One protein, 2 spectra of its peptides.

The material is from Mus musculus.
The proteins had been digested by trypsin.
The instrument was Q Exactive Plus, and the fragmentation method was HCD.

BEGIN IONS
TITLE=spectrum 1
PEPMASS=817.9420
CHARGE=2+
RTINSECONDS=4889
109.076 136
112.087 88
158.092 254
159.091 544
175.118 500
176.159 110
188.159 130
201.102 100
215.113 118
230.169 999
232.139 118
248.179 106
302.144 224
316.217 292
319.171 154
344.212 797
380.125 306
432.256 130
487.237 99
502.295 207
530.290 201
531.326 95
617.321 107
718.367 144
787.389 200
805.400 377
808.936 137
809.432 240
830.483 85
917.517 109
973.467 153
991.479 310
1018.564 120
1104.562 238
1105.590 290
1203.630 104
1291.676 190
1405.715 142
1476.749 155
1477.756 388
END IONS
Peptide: [TMT6plex]-NWSTSWIVLSGR - very high, 99%
Identified fragments:
- Imm-R-NH3, 112.087
- y1-NH3, 158.092
- Imm-W, 159.091
- y1, 175.118
- y2-NH3, 215.113
- tag ion, 230.169
- y2, 232.139
- y3-NH3, 302.144
- a1, 316.217
- y3, 319.171
- b1, 344.212
- y4, 432.256
- a2, 502.295
- b2, 530.290
- y5, 531.326
- b3, 617.321
- b4, 718.367
- b5-H2O, 787.389
- b5, 805.400
- p-H2O 2+, 808.936
- p-NH3 2+, 809.432
- y7, 830.483
- y8, 917.517
- b6-H2O, 973.467
- b6, 991.479
- y9, 1018.564
- b7, 1104.562
- y10, 1105.590
- b8, 1203.630
- y11, 1291.676

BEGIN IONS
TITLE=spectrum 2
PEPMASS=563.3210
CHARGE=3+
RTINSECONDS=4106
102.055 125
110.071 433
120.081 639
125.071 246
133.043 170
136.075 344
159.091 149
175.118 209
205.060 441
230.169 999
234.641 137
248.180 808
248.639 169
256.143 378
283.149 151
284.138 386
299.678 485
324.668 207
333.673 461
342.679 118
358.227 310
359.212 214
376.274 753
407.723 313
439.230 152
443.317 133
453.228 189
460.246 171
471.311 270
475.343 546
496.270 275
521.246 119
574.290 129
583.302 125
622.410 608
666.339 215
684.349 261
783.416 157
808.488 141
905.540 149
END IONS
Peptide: [TMT6plex]-EHSTVPWFVK[TMT6plex] - very high, 99%
Identified fragments:
- Imm-E, 102.055
- Imm-H, 110.071
- Imm-F, 120.081
- Imm-W, 159.091
- tag ion, 230.169
- b2 2+, 248.639
- internal PW-CO, 256.143
- b3-H2O 2+, 283.149
- internal PW, 284.138
- b4-H2O 2+, 333.673
- b4 2+, 342.679
- b1, 359.212
- y1, 376.274
- y2, 475.343
- b2, 496.270
- b3, 583.302
- y3, 622.410
- b4-H2O, 666.339
- b4, 684.349
- b5, 783.416
- y4, 808.488
- y5, 905.540

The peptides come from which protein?
Rho GTPase-activating protein 15 (Arhgap15, Q811M1).

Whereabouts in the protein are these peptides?
NWSTSWIVLSGR (109-120), EHSTVPWFVK (296-305).

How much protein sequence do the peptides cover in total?
22 out of 481 residues (5%).